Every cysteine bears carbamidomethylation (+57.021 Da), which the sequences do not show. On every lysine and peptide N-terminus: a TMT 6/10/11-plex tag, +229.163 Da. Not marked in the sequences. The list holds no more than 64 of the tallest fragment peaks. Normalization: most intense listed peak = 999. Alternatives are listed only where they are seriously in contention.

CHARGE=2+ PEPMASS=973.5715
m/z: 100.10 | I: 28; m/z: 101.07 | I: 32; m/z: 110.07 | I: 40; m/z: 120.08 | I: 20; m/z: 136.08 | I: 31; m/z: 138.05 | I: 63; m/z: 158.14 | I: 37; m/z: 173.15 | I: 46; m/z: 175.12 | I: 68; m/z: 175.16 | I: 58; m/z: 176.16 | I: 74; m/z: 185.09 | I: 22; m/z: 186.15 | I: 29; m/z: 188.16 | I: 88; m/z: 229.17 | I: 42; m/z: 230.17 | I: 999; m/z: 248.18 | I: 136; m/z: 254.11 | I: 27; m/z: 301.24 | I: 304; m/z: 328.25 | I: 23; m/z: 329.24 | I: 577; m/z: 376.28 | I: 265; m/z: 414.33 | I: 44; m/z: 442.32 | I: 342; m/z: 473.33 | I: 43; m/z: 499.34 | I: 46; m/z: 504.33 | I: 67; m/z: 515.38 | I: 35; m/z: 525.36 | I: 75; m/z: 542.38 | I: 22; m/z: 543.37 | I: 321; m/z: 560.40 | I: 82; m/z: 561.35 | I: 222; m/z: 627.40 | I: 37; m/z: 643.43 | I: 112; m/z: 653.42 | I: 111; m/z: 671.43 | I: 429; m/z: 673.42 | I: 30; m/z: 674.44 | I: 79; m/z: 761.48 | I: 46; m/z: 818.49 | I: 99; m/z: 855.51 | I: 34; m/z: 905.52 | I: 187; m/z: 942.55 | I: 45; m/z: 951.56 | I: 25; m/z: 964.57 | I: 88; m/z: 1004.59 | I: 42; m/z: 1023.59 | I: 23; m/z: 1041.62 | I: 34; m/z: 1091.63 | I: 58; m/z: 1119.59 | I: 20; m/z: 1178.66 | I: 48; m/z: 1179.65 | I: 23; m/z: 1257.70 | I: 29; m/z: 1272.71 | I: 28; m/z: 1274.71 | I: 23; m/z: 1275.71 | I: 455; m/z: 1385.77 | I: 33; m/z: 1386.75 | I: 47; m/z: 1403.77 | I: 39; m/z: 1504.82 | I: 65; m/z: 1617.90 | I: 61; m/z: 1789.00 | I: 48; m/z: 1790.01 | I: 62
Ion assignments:
101.07	imm. Q
185.09	internal PS
230.17	intact tag
301.24	a1
329.24	b1
376.28	y1
414.33	a2
442.32	b2
504.33	y2
515.38	a3
525.36	b3-H2O
543.37	b3
561.35	y3
643.43	a4
653.42	b4-H2O
671.43	b4
674.44	y4
761.48	y5
818.49	y6
855.51	b6
905.52	y7
942.55	b7
964.57	precursor-H2O^2
1004.59	y8
1023.59	b8-H2O
1041.62	b8
1091.63	y9
1178.66	y10
1257.70	y11-H2O
1272.71	b11
1275.71	y11
1386.75	y12-NH3
1403.77	y12
1504.82	y13
1617.90	y14
Best hit: VLTQPSSVSGSLGQK (prob. 99%)
Modifications: only the fixed ones
Precursor mass error: +1.8 ppm
Intensity explained: 81%
Cleavages seen: 14 of 14
Protein's organism: Bos taurus
Specificity: one end was not made by the enzyme
Residues whose order the peaks leave open: none

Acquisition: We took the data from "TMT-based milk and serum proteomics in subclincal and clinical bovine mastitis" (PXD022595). organism=Bos taurus. Digestion of the proteins employed trypsin. Mass spectrometer: Q Exactive.